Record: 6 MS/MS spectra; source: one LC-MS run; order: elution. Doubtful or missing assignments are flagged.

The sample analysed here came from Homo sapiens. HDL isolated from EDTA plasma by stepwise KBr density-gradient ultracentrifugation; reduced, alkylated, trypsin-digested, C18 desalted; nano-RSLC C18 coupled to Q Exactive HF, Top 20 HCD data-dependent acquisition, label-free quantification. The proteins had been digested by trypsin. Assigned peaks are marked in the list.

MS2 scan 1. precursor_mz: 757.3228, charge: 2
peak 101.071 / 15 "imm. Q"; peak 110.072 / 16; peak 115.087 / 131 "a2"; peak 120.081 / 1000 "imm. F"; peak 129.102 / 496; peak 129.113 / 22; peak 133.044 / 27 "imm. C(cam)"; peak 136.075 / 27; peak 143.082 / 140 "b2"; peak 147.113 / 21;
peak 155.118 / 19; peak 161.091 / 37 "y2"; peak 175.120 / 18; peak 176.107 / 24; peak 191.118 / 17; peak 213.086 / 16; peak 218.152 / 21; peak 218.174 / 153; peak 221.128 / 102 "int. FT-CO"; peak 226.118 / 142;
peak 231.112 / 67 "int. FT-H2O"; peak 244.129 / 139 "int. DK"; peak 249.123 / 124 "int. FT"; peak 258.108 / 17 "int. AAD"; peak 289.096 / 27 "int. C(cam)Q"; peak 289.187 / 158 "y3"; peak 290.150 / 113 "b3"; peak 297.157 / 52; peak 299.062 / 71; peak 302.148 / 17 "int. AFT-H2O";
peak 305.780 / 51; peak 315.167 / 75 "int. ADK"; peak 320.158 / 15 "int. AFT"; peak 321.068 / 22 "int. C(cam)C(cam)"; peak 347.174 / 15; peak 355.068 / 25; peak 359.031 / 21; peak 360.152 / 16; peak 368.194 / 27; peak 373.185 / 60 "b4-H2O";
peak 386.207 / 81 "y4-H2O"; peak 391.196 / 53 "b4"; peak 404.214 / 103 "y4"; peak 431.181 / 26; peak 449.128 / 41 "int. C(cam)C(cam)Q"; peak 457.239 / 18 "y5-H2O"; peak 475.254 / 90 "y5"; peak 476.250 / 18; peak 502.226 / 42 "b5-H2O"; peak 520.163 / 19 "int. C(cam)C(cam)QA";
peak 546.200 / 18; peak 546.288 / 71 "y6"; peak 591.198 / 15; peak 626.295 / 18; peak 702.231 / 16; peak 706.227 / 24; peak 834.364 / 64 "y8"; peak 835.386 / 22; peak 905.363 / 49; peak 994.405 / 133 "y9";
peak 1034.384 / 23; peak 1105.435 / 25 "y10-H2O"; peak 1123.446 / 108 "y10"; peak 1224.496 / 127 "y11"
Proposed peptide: AAFTEC(cam)C(cam)QAADKAA, very strong, 99%
Mods: carbamidomethylation on C6 and carbamidomethylation on C7 | Calculated monoisotopic mass: 1512.6337 Da | Share of listed intensity explained: 69% | From protein: Albumin (ALB, P02768) | Protein's organism: Homo sapiens | Termini: one end was not made by the enzyme

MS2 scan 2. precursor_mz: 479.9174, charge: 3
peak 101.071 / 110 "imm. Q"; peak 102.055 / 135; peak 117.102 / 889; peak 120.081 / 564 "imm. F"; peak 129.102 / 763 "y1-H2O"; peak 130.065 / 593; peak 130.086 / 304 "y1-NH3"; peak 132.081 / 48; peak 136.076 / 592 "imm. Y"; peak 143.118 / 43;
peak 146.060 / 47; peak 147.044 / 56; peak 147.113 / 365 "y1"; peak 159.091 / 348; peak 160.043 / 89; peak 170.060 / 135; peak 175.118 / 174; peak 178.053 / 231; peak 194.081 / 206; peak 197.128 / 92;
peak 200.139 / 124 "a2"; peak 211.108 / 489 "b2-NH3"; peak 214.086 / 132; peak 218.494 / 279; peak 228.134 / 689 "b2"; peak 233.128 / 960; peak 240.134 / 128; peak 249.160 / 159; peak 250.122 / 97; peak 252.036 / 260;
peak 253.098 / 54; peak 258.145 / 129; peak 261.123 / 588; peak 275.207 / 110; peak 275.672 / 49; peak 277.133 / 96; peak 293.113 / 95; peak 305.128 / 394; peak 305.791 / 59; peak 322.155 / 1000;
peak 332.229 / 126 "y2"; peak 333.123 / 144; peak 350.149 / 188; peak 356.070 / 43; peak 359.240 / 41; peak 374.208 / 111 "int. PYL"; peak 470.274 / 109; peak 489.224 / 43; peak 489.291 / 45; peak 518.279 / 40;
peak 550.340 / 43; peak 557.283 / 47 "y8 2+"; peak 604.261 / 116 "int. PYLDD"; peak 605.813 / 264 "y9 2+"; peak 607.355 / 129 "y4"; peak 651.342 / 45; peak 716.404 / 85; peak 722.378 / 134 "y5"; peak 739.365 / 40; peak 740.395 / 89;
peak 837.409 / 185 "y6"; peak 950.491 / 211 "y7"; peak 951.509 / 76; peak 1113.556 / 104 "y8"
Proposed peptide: VQPYLDDFQK(cam)K, moderate, 65%; else VQPYLDD(cam)FQKK, very weak, 10%
The doubt is over which residue is modified.

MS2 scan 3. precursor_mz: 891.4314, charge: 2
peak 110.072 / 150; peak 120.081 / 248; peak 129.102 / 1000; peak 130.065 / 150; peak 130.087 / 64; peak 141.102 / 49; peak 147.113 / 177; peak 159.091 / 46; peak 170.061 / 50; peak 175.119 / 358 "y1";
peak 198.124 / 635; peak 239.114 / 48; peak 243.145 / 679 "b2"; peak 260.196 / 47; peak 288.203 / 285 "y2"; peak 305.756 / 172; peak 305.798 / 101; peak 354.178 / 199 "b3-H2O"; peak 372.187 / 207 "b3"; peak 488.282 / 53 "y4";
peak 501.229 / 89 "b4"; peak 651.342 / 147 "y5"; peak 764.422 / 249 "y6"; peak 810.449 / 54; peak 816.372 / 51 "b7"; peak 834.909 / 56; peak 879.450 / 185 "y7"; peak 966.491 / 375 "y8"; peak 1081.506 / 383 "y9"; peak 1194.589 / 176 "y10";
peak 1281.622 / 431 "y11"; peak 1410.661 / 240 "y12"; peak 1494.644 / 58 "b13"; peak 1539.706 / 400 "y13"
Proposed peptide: (cam)-GKEESLDSDLYAELR, weak, 60%; else GK(cam)EESLDSDLYAELR, very weak, 15%
The doubt is over which residue is modified.

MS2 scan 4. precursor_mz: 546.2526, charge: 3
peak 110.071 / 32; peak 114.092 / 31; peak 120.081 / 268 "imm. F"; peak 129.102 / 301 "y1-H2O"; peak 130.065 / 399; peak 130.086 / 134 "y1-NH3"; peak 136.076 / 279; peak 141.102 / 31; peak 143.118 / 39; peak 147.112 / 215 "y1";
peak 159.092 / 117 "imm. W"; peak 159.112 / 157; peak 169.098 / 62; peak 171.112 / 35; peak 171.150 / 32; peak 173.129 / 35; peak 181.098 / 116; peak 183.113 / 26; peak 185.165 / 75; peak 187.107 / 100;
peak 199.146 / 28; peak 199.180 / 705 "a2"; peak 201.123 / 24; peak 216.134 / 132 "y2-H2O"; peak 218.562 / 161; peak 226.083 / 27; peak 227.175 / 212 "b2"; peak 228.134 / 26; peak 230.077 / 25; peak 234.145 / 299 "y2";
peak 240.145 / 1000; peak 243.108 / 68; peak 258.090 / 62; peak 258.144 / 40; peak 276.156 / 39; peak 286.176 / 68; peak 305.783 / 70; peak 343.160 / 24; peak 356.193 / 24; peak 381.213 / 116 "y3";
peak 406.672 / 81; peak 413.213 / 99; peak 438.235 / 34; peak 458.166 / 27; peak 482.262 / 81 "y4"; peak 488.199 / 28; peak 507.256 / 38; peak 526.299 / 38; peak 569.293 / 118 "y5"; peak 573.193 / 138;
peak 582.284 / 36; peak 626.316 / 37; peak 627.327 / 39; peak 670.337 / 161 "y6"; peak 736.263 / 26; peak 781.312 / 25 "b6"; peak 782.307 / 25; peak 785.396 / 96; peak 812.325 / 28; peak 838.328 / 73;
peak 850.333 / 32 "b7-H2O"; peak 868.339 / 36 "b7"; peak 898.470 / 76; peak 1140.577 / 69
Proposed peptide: LLDNWDSVTSTFSK plus an aluminium ion in place of three protons (+23.958 Da), site not determined, strong, 90%
From protein: Apolipoprotein A-I (APOA1, P02647) | Protein's organism: Homo sapiens

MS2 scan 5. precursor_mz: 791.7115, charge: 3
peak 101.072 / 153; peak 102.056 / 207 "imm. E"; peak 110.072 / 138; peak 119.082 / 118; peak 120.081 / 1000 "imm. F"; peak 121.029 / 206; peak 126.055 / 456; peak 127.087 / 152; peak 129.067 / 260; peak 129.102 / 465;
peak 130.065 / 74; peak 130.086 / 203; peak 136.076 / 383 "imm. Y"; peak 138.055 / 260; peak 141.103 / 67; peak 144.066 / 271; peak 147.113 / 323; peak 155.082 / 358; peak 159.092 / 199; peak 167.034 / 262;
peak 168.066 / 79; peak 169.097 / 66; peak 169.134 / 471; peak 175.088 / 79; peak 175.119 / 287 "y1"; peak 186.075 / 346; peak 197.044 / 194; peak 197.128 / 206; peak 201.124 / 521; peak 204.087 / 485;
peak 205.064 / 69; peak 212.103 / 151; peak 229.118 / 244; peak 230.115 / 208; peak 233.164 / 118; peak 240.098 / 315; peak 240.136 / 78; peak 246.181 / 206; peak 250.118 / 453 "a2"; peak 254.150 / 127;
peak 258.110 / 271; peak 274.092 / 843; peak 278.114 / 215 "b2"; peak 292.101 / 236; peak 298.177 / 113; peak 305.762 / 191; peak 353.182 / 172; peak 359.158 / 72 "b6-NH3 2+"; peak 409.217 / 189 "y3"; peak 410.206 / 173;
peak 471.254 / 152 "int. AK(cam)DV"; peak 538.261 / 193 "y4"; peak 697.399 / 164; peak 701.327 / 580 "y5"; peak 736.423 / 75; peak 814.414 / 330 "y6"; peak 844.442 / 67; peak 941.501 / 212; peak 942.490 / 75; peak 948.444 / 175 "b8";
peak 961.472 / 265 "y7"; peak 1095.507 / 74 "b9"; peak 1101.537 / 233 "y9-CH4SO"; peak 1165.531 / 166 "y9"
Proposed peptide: NYAEAK(cam)DVFLGM(ox)FLYEYAR, very weak, 30%; else NYAE(cam)AKDVFLGM(ox)FLYEYAR, very weak, 20%; else NYAEAKD(cam)VFLGM(ox)FLYEYAR, very weak, 15%; else (cam)-NYAEAKDVFLGM(ox)FLYEYAR, very weak, 5%
The doubt is over which residue is modified.

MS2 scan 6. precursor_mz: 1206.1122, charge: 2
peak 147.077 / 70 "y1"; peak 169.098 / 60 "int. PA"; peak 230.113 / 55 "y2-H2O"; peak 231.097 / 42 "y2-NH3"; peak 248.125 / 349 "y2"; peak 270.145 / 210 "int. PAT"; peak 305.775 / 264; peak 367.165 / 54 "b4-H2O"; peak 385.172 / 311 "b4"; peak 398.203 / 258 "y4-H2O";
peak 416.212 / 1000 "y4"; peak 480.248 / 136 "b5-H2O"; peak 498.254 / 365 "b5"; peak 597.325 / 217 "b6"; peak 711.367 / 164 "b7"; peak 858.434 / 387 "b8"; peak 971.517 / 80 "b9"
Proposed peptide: (+26)-AGTELVNFLSYFVELGTQPATQ, weak, 40%